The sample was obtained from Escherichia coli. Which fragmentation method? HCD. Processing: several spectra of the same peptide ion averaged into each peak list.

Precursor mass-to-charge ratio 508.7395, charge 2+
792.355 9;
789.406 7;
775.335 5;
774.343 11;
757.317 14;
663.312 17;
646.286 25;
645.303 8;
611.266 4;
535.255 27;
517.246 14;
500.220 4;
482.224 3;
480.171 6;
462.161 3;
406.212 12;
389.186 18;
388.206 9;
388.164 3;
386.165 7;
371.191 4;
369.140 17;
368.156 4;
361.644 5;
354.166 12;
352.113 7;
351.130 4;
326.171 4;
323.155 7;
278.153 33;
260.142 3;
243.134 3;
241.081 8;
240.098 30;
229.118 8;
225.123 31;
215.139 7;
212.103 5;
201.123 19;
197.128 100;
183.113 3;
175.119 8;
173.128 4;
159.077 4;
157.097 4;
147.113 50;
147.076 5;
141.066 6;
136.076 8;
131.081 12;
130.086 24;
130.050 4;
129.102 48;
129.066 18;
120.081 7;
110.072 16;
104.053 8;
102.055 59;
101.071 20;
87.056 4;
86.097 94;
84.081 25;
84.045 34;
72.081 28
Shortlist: {"Q(pyro)LEQEQMK": "99%"}
Mods: cyclisation to pyroglutamate on Q1
Elemental formula: C42H69N11O16S
Share of listed intensity explained: 74%
Bonds covered: 6 of 7
Protein's organism: Escherichia coli
Order not shown by the fragments: Q1-L2
Peaks accounted for:
147.11,y1
278.15,y2
406.21,y3
535.26,y4
663.31,y5
792.36,y6
225.12,b2
354.17,b3
482.22,b4
611.27,b5
129.10,y1-H2O
130.09,y1-NH3
260.14,y2-H2O
388.21,y3-H2O
389.19,y3-NH3
517.25,y4-H2O
645.30,y5-H2O
646.29,y5-NH3
323.16,y5-H2O^2
774.34,y6-H2O
775.34,y6-NH3
388.16,y6-NH3^2
84.05,a1
197.13,a2
326.17,a3
215.14,int(LE-CO)
243.13,int(LE)
368.16,int(QEQ-H2O)
371.19,int(LEQ)
386.17,int(QEQ)
84.08,immonium K-NH3
86.10,immonium L/I
101.07,immonium Q
102.06,immonium E
104.05,immonium M